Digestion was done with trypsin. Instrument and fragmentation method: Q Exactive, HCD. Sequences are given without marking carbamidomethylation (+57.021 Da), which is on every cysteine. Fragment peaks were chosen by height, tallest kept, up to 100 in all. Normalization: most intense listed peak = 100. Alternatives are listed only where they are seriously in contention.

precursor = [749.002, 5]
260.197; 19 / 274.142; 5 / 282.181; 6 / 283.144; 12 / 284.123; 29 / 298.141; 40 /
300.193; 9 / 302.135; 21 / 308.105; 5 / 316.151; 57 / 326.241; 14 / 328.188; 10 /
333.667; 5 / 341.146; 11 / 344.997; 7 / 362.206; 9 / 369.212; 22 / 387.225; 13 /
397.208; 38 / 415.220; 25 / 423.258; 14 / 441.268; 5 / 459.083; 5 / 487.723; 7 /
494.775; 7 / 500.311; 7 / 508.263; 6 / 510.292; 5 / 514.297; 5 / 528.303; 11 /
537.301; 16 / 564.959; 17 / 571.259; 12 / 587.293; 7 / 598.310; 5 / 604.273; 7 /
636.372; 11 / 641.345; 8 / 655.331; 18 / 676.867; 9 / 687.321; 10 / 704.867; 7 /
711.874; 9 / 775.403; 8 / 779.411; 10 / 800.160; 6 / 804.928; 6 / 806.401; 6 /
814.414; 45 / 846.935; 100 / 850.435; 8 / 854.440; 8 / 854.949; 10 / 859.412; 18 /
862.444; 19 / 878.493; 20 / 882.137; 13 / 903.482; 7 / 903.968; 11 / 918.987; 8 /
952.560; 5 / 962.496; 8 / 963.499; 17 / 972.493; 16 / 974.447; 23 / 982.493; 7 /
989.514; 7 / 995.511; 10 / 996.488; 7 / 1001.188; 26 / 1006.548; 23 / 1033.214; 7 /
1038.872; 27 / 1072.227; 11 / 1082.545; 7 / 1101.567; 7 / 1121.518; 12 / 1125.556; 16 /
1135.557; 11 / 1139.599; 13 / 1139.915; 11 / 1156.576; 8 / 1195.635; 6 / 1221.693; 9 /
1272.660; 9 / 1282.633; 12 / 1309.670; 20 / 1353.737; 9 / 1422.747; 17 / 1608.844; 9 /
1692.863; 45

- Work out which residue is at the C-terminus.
  That is lysine (K).

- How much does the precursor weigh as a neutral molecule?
  3739.974 Da, where the mass equals 5 times (m/z − 1.00728).

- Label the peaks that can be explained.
  y14^2+ = 846.94; LDS internal = 316.15; y14 = 1692.86; LDS-H2O internal = 298.14; DSV-H2O internal = 284.12; y26^3+ = 1038.87; y25^3+ = 1001.19; VLDS internal = 415.22; y8 = 1006.55; DSV internal = 302.14; y7 = 878.49; y2 = 260.20; y16-NH3^2+ = 963.50; y14^3+ = 564.96; y4 = 537.30; y3 = 423.26; b3 = 326.24; y22^3+ = 882.14; b5 = 528.30; PQD internal = 341.15; y5 = 636.37; VLD internal = 328.19; SVL internal = 300.19; y10 = 1221.69; y11^2+ = 676.87; y8-NH3 = 989.51; a5 = 500.31; y15^2+ = 903.48; y8-H2O^2+ = 494.78; SVL-H2O internal = 282.18; b5-H2O = 510.29; b4 = 441.27

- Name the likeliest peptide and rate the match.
  LVLDSVLNNETSRPIFHIPQDMSKQELVNYLK [firm]
Probable co-eluting peptide: YLKLEEWYFCPLCAEPK/3 at m/z 749.36, with y5 = 604.27; y7 = 814.41; b7 = 962.50; y8 = 974.45; y9 = 1121.52; b8 = 1125.56